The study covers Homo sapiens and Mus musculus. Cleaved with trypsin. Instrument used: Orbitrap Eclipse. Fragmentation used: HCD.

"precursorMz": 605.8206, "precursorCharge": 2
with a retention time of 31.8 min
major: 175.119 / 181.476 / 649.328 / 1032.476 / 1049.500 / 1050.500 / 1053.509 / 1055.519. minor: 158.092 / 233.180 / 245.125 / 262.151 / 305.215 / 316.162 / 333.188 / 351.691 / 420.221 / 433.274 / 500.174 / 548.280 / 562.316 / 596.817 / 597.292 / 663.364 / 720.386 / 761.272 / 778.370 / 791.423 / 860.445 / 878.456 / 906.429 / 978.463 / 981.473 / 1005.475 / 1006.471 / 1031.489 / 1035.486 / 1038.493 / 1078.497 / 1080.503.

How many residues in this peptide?
Peptide length = 9 residues.

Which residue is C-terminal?
R = arginine.

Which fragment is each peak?
y1 (175.119); y2 (262.151); y3 (333.188); y4 (420.221); y6 (548.280); y7 (649.328); y8 (778.370); b1 (433.274); b2 (562.316); b3 (663.364); b4 (720.386); b5 (791.423); b6 (878.456); y1-NH3 (158.092); y2-NH3 (245.125); y3-NH3 (316.162); b6-H2O (860.445); prec-H2O 2+ (596.817); cleaved tag (305.215)

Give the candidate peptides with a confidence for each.
[TMTpro]-QETGASASR (0.99)

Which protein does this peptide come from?
Rho GTPase-activating protein 31 (Arhgap31, A6X8Z5, Mus musculus), residues 1250 to 1258.

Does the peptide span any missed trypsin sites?
Missed sites: 0.